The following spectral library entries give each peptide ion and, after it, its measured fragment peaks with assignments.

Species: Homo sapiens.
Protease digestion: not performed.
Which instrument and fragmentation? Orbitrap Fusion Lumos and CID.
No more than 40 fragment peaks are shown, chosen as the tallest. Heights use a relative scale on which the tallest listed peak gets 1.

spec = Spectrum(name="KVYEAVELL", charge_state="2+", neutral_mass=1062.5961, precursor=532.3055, data={
    151.07: 0.12,
    178.25: 0.26,
    178.26: 0.46,
    245.19: (0.19, "y(2)"),
    316.06: 0.08,
    342.24: 0.07,
    356.22: (0.13, "y(3)-18"),
    371.23: 0.07,
    374.23: (0.41, "y(3)"),
    393.75: 0.08,
    394.07: 0.07,
    401.68: 0.06,
    424.21: 0.06,
    438.10: 0.07,
    443.73: 0.12,
    444.22: 0.12,
    452.73: 0.20,
    457.73: 0.11,
    458.22: 0.15,
    466.73: 0.21,
    466.76: 0.41,
    467.26: 0.15,
    470.27: 0.07,
    473.30: (0.09, "y(4)"),
    497.29: 0.09,
    502.27: (0.06, "b(4)-18"),
    514.05: 0.13,
    514.76: 0.07,
    515.27: 0.33,
    562.29: 0.06,
    591.31: (0.15, "b(5)"),
    641.30: 0.11,
    673.38: (0.07, "y(6)"),
    690.38: (1.00, "b(6)"),
    704.32: 0.10,
    802.35: 0.09,
    819.43: (0.61, "b(7)"),
    915.44: 0.22,
    932.51: (0.80, "b(8)"),
    933.41: 0.07
})
Match confidence: confident, 99%

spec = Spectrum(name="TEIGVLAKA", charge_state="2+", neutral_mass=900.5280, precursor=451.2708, data={
    151.07: 0.01,
    151.08: 0.03,
    178.25: 0.23,
    178.26: 0.07,
    203.10: (0.03, "a(2)"),
    205.08: 0.01,
    216.10: 0.01,
    231.10: (0.10, "b(2)"),
    289.09: 0.02,
    289.19: (0.02, "y(3)"),
    313.22: (0.02, "internal-LAK"),
    335.17: 0.04,
    344.18: (0.03, "b(3)"),
    347.19: 0.06,
    385.23: 0.04,
    388.24: 0.03,
    388.57: 0.03,
    393.17: 1.00,
    402.27: (0.03, "y(4)"),
    406.75: (0.06, "b(8)^2+"),
    426.88: 0.03,
    433.24: 0.02,
    435.88: 0.04,
    436.22: 0.06,
    436.55: 0.04,
    500.27: (0.03, "b(5)"),
    532.32: 0.02,
    554.29: 0.08,
    558.36: (0.09, "y(6)"),
    590.81: 0.02,
    613.36: (0.01, "b(6)"),
    628.40: 0.02,
    639.35: 0.04,
    666.38: (0.02, "b(7)-18"),
    671.44: (0.21, "y(7)"),
    675.40: 0.01,
    684.40: (0.05, "b(7)"),
    698.42: 0.05,
    770.25: 0.06,
    771.36: 0.03
})
Match confidence: confident, 99%

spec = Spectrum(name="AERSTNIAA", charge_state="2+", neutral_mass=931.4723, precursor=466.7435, data={
    151.08: 0.06,
    159.11: 0.07,
    161.09: (0.10, "y(2)"),
    178.26: 0.44,
    187.11: 0.02,
    201.09: (0.02, "b(2)"),
    226.13: 0.01,
    234.14: 0.01,
    266.16: 0.23,
    357.19: (0.01, "b(3)"),
    357.70: (0.02, "y(7)-18^2+"),
    365.68: 0.04,
    372.70: 0.05,
    373.23: 0.19,
    378.19: (0.04, "b(7)-17^2+"),
    385.27: 0.11,
    386.70: (0.13, "b(7)^2+"),
    399.71: 0.04,
    404.21: 0.06,
    404.70: 0.14,
    408.22: 0.37,
    413.21: (0.16, "b(8)-18^2+"),
    413.24: 0.02,
    413.71: (0.32, "b(8)-17^2+"),
    422.22: (1.00, "b(8)^2+"),
    448.21: 0.05,
    449.12: 0.13,
    449.22: 0.04,
    504.30: 0.02,
    585.31: 0.02,
    631.41: 0.05,
    643.36: 0.02,
    659.31: (0.06, "b(6)"),
    698.42: 0.02,
    727.45: 0.02,
    728.44: 0.01,
    730.35: 0.10,
    745.46: 0.16,
    772.39: (0.49, "b(7)"),
    785.44: 0.02
})
Match confidence: confident, 99%